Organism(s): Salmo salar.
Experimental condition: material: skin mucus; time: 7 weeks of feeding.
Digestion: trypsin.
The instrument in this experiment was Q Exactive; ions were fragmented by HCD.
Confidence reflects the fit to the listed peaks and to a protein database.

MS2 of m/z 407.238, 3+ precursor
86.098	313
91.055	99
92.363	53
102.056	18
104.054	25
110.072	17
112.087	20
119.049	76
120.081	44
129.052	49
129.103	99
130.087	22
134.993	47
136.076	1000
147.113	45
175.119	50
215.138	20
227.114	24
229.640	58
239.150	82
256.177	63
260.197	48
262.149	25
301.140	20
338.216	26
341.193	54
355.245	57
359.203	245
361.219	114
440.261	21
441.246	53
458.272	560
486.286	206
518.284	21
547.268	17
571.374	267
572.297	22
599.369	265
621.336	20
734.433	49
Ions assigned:
* 361.219 = y3 +SRV
* 458.272 = y4 +P
* 229.640 = y4 2+
* 621.336 = y5 +Y
* 256.177 = b2 +VR
* 355.245 = b3 +V
* 486.286 = b4 +M
* 599.369 = b5 +L
* 440.261 = y4-H2O
* 441.246 = y4-NH3
* 359.203 = y6-NH3 2+
* 239.150 = b2-NH3
* 120.081 = b2-NH3 2+
* 338.216 = b3-NH3
* 571.374 = a5
* 341.193 = internal-PSR
* 86.098 = imm L/I
* 104.054 = imm M
* 112.087 = imm R-NH3
* 136.076 = imm Y
Call: VRVMLYPSRV
Estimated probability: 0.99
Alternatives: none
Elemental formula: C55H94N16O13S
Calculated monoisotopic mass: 1218.6907 Da
Matched intensity: 81%
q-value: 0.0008
Protein's organism: Salmo salar
Neutral mass: 1218.692 Da
Stretches of unproven order: V1-R2, S8-V10